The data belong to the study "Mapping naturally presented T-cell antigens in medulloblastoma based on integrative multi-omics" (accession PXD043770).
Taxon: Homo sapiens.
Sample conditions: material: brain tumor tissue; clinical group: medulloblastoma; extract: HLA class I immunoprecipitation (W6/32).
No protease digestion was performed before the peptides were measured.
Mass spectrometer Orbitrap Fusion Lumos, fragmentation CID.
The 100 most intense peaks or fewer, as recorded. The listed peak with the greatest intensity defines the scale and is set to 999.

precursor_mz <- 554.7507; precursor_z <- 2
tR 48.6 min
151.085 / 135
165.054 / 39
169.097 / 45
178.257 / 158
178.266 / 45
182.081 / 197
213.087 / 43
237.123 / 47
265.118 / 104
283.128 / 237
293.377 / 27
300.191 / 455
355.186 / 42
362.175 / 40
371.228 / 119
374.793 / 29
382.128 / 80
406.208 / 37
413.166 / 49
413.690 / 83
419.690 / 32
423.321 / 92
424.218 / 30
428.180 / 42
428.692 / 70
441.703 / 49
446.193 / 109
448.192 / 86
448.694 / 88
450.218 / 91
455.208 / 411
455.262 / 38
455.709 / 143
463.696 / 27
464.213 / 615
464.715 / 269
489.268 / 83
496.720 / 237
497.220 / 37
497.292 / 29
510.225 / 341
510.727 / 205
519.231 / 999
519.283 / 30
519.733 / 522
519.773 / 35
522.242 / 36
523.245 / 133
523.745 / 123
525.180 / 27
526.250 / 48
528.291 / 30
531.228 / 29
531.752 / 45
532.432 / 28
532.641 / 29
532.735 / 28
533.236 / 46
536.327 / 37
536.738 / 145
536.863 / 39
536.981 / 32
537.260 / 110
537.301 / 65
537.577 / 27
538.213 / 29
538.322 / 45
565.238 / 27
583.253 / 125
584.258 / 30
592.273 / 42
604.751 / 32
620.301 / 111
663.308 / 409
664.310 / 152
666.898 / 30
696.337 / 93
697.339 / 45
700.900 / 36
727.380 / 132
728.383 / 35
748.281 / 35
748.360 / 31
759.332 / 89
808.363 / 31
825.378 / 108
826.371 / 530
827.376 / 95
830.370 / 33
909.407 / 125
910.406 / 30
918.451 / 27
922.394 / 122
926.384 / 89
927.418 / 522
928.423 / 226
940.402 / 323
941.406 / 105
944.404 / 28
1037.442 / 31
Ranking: {"APDELHYTY": "99%"}
Mods: none; Chemical formula: C51H69N11O17; Matched intensity: 66%; Bond coverage: 8 of 8; Protein's organism: Homo sapiens
Peak assignments: y1 +Y = 182.081, y2 +T = 283.128, y3 +Y = 446.193, y4 +H = 583.253, y5 +L = 696.337, y6 +E = 825.378, y7 +D = 940.402, y8^2+ +P = 519.231, b2 +AP = 169.097, b4 +DE = 413.166, b5 +L = 526.250, b6 +H = 663.308, b7 +Y = 826.371, b7^2+ = 413.690, b8 +T = 927.418, b8^2+ = 464.213, y2-H2O = 265.118, y3-H2O = 428.180, y4-H2O = 565.238, y7-H2O = 922.394, y8-H2O^2+ = 510.225, b2-H2O = 151.085, b7-H2O = 808.363, b8-H2O = 909.407, b8-H2O^2+ = 455.208, PD internal = 213.087, PDELH internal = 592.273, b8-H2O^2+ isotope = 455.709, b8^2+ isotope = 464.715, y8-H2O^2+ isotope = 510.727, y8^2+ isotope = 519.733, y4 isotope = 584.258, b6 isotope = 664.310, y5 isotope = 697.339, b7 isotope = 827.376, b8-H2O isotope = 910.406, b8 isotope = 928.423, y7 isotope = 941.406